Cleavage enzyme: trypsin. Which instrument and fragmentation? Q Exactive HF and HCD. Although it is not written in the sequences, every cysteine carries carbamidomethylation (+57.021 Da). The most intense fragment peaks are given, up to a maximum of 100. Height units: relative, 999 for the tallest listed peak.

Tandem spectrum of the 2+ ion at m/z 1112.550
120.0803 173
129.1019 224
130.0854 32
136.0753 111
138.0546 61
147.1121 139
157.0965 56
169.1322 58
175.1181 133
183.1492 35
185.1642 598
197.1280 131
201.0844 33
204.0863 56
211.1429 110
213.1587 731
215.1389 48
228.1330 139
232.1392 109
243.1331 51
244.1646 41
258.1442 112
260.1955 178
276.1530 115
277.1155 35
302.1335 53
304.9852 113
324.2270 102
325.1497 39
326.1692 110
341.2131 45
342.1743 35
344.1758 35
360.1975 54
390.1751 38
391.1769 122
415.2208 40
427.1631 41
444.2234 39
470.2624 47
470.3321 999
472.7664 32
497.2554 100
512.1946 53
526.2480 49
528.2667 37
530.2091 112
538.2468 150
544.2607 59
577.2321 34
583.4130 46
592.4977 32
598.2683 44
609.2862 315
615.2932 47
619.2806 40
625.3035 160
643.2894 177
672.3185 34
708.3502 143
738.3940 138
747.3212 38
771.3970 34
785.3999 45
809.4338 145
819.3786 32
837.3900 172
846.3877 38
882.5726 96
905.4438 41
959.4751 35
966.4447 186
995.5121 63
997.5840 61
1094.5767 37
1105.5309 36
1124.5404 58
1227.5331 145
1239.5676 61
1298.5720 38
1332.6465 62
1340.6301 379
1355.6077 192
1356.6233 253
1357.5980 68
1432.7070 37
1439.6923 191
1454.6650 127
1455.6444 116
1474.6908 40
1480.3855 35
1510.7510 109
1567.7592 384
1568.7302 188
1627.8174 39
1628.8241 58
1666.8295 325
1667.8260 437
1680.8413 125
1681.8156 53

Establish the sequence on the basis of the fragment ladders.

The 2+ precursor ion, m/z 1112.550, has neutral mass 2223.085 Da.

y series, read from the C-terminus, starting from water plus a proton (19.018):
y1 175.1181: +156.1003 = R
y2 232.1392: +57.0211 = G
y3 360.1975: +128.0583 = Q
y4 497.2554: +137.0579 = H
y? 738.3940: +241.1386 = a gap that could be L/I + Q
y? 809.4338: +71.0398 = A
y? 995.5121: +186.0783 = W
y? 1124.5404: +129.0283 = E
y? 1239.5676: +115.0272 = D
y? 1340.6301: +101.0625 = T
y? 1439.6923: +99.0622 = V
y? 1567.7592: +128.0669 = a gap that could be Q, or A + G
y? 1680.8413: +113.0821 = L/I
From the last y ion up to MH+: 543.25 = a gap, not read here

Stepping through the b ions from the N-terminus, beginning from a proton (1.007):
b2 215.1389: +214.1316 = a gap that could be L/I + T
b3 344.1758: +129.0369 = E
b4 415.2208: +71.0450 = A
b5 544.2607: +129.0399 = E
b? 785.3999: +241.1392 = a gap that could be L/I + Q

These singly charged ions give only part of the sequence: [214.1316 Da]EAEL[128.0669 Da]VTDEWA[241.1386 Da]HQGR. Mass does not tell L from I, so L stands for either.

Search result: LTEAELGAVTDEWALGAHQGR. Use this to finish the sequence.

LT weighs 214.132, for the gap of 214.1316.
GA weighs 128.059, for the gap of 128.0669.
LGA weighs 241.143, for the gap of 241.1386.
Peptide mass: 2223.092 Da (calculated).

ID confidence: 99%
Peak assignments: y1 +R = 175.1181, y2 +G = 232.1392, y3 +Q = 360.1975, y4 +H = 497.2554, y7 +LGA = 738.3940, y8 +A = 809.4338, y9 +W = 995.5121, y10 +E = 1124.5404, y11 +D = 1239.5676, y12 +T = 1340.6301, y13 +V = 1439.6923, y14 +A = 1510.7510, y15 +G = 1567.7592, y16 +L = 1680.8413, y17++ +E = 905.4438, b2 +LT = 215.1389, b3 +E = 344.1758, b4 +A = 415.2208, b5 +E = 544.2607, b8 +LGA = 785.3999, b2-H2O = 197.1280, b3-H2O = 326.1692, b5-H2O = 526.2480, int(GAV) = 228.1330, int(TEA) = 302.1335